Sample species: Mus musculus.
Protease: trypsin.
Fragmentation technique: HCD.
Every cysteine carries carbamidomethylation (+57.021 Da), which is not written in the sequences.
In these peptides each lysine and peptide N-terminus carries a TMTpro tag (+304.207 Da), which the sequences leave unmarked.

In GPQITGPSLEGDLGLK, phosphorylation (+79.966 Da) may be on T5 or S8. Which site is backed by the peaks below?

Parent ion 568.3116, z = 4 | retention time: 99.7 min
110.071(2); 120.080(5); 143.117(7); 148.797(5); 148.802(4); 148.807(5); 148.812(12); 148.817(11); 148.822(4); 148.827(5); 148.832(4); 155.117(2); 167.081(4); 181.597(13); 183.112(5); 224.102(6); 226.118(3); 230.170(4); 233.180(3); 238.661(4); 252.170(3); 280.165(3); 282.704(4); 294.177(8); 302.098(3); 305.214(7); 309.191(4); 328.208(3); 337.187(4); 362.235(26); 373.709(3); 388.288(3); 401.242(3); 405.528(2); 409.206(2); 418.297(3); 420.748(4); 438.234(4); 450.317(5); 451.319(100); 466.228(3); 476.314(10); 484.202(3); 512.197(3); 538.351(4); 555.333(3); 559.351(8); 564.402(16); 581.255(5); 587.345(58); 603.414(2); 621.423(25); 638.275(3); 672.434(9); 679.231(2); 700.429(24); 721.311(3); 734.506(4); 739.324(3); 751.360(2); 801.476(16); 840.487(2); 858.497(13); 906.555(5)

The location is S8: GPQITGPS(+79.97)LEGDLGLK. The assignment to S8 agrees with b5+ at 801.476 and b6+ at 858.497, while the assignment to T5 does not.

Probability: 0.99
Explained peaks: 451.319 y1+, 587.345 b3+, 362.235 b1+, 621.423 y3+, 700.429 b4+, 801.476 b5+, 564.402 y2+, 858.497 b6+, 672.434 a4+, 559.351 a3+, 305.214 whole tag, 906.555 y6+, 734.506 y4+, 282.704 y2++, 302.098 EGD internal, 226.118 PQ internal, 603.414 y3-H2O+, 840.487 b6-H2O+, 679.231 PS(+79.97)LEGD internal